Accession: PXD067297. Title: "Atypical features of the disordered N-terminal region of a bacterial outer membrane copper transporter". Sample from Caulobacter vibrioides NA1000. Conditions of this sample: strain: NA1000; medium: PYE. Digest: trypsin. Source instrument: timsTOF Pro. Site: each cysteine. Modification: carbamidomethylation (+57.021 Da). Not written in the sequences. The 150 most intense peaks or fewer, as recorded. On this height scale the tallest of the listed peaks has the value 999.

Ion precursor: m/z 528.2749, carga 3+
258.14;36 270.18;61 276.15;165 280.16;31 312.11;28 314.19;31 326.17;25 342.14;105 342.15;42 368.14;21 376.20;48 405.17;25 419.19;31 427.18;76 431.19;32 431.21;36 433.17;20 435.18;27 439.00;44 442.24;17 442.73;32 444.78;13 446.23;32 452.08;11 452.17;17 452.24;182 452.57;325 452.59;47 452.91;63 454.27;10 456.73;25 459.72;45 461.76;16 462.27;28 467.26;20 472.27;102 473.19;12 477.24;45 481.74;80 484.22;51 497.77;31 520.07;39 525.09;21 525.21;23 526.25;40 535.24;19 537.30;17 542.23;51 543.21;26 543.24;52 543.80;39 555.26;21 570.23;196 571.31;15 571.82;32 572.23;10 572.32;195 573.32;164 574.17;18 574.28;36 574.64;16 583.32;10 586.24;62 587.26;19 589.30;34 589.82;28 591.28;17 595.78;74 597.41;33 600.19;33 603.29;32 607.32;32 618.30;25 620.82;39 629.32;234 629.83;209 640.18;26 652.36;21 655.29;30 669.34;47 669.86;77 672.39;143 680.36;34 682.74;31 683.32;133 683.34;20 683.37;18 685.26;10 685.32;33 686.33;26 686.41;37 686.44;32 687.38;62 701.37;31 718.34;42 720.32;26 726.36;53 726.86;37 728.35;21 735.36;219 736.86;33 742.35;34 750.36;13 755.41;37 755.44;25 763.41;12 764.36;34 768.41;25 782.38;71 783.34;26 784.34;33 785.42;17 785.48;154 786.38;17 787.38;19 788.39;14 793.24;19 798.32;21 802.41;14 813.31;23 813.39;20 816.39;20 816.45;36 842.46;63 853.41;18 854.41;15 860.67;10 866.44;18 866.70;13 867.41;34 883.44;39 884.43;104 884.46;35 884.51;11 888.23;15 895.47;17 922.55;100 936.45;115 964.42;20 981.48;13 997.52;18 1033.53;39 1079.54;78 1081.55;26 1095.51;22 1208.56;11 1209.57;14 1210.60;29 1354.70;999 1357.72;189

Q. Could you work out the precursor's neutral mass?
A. Subtract 1.00728 from the m/z and multiply the result by 3: 1581.803 Da.

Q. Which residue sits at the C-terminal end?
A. Lysine, i.e. K.

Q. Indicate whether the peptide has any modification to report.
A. None to report.

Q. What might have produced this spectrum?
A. LDPDGYHLVTPVEK, probability 99%

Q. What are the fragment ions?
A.
1354.70 y12
629.32 y11²⁺
735.36 y13²⁺
629.83 y11²⁺ iso1
570.23 PDGYH internal
452.24 y12³⁺
276.15 y2
785.48 y7
672.39 y6
683.32 PDGYHL internal
472.27 y4
922.55 y8
595.78 b11-H2O²⁺
726.36 y13-H2O²⁺
669.34 y12-NH3²⁺
620.82 y11-NH3²⁺
726.86 y13-H2O²⁺ iso1
258.14 y2-H2O
571.82 y10²⁺
326.17 b3
461.76 y8²⁺
454.27 y4-H2O